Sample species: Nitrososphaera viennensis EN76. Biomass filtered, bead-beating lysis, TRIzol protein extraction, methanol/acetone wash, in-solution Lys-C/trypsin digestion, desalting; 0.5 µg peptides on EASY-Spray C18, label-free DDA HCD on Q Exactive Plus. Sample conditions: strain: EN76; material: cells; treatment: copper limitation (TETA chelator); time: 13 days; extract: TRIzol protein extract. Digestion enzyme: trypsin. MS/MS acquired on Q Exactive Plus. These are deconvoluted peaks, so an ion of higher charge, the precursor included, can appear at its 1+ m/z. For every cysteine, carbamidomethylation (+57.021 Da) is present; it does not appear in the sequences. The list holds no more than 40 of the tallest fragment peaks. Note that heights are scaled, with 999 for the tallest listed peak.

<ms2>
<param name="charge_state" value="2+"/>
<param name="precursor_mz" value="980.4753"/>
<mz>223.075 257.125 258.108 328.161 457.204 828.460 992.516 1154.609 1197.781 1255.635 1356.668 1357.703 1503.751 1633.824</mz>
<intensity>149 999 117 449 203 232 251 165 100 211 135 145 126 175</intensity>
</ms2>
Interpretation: [Carbamyl]-GVGAEFTTYYYYTILR [40%]
Observed mass: 1958.936 Da
Ions assigned: y(6) 828.460, y(9) 1255.635, y(11) 1503.751, b(3) 257.125, b(4) 328.161, b(5) 457.204, int. GAE 258.108